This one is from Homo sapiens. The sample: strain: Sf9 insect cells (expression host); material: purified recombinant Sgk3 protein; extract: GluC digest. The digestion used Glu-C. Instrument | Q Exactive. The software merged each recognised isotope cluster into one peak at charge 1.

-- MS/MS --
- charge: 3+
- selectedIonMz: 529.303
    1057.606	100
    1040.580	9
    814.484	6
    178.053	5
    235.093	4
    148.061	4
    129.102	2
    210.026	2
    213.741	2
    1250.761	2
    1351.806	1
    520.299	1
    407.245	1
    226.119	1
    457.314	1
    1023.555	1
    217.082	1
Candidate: KKLSPPFKPQVTSE (confidence 0.90)
Mods: none | Elemental formula: C73H120N18O21 | Matched intensity: 11% | Bonds covered: 5 of 13 | Protein: RAC-alpha serine/threonine-protein kinase (AKT1, P31749) | Organism: Homo sapiens | Precursor neutral mass: 1584.887 Da
Marked peaks: 129.102 = b2++, 148.061 = y1, 217.082 = y2-H2O, 235.093 = y2, 457.314 = b4, 1250.761 = b11, 1351.806 = b12